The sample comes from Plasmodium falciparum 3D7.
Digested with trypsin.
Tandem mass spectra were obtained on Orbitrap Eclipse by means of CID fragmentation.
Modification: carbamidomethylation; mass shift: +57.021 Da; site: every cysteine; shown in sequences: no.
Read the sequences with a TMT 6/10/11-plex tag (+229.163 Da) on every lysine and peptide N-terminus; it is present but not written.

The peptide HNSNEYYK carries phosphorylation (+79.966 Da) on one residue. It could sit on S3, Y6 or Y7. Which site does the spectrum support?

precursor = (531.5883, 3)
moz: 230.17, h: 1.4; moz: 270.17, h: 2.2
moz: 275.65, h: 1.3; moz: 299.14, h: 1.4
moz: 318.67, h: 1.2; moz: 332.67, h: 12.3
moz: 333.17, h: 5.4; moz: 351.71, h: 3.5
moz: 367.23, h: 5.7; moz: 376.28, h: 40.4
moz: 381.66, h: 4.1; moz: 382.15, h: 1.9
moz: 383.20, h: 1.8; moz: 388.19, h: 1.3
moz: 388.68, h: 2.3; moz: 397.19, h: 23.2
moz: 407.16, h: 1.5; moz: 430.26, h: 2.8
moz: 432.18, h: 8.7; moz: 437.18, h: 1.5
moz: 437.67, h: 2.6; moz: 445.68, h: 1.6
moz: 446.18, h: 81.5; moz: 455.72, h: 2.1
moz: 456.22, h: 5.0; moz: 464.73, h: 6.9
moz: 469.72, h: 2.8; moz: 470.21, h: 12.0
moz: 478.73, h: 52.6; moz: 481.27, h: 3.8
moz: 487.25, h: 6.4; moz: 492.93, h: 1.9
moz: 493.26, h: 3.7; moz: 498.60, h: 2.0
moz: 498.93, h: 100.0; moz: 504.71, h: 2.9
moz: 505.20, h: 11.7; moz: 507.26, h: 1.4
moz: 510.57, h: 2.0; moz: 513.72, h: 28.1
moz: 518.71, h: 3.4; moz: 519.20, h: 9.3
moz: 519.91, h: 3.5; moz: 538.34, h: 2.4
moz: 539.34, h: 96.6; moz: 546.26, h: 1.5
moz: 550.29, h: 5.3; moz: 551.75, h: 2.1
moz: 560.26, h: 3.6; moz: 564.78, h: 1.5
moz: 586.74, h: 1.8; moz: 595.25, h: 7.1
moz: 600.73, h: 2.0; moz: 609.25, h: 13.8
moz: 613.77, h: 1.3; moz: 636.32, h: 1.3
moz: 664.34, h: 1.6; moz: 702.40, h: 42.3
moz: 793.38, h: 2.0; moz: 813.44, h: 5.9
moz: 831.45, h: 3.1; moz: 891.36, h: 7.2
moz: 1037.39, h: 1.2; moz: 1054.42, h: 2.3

For b5 2+ at 446.18, y3 at 702.40 and b5 at 891.36, S3 gives a match and placement on Y6 gives none. Checked against b5 2+ at 446.18, y2 at 539.34 and y3 at 702.40: S3 fits, no fit for Y7. The site turns out to be S3: HNS[Phospho]NEYYK.

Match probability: 99%
Fragment matches: y1 at 376.28; y2 at 539.34; y2 2+ at 270.17; y3 at 702.40; y3 2+ at 351.71; y4 at 831.45; y7 2+ at 613.77; b1 at 367.23; b2 at 481.27; b4 2+ at 381.66; b5 at 891.36; b5 2+ at 446.18; b6 at 1054.42; b7 2+ at 609.25; y4-H2O at 813.44; y7-H3PO4 2+ at 564.78; b3-H3PO4 at 550.29; b3-H3PO4 2+ at 275.65; b4-H3PO4 at 664.34; b4-H3PO4 2+ at 332.67; b5-H3PO4 at 793.38; b5-H3PO4 2+ at 397.19; b5-H2O 2+ at 437.18; b5-NH3 2+ at 437.67; b6-NH3 at 1037.39; b6-H3PO4 2+ at 478.73; b6-H2O 2+ at 518.71; b6-NH3 2+ at 519.20; b7-H3PO4 2+ at 560.26; b7-NH3 2+ at 600.73; precursor-H3PO4 3+ at 498.93; int. NEY at 407.16; tag ion at 230.17